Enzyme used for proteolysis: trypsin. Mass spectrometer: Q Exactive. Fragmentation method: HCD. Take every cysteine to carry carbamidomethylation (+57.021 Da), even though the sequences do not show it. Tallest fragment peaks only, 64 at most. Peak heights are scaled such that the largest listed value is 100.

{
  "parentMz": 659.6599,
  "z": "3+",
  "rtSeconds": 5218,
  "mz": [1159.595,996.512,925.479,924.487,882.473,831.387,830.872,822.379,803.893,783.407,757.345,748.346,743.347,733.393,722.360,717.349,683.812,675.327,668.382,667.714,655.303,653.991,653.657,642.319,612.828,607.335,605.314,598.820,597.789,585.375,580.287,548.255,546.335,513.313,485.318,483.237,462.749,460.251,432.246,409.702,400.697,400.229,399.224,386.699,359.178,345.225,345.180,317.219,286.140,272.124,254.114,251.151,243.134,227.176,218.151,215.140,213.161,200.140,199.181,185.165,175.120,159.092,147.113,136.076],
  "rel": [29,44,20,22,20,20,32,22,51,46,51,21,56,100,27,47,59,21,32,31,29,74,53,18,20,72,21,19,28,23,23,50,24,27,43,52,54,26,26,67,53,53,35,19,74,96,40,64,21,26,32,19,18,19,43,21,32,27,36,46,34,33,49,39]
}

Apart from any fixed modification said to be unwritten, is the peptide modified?
No, nothing to report.

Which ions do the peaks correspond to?
147.11 y1
218.15 y2
317.22 y3
668.38 y6
783.41 y7
882.47 y8
996.51 y9
483.24 b3
580.29 b4
717.35 b5
359.18 b5(2+)
409.70 b6(2+)
548.26 b8(2+)
597.79 b9(2+)
655.30 b10(2+)
683.81 b11(2+)
757.35 b12(2+)
200.14 y2-H2O
400.70 b6-H2O(2+)
748.35 b12-H2O(2+)
653.66 parent-H2O(3+)
653.99 parent-NH3(3+)
272.12 internal-VDG
136.08 immonium Y

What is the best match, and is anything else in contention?
RYYPHTYNVDGFFVAK
ID confidence: 0.99
Runners-up: none close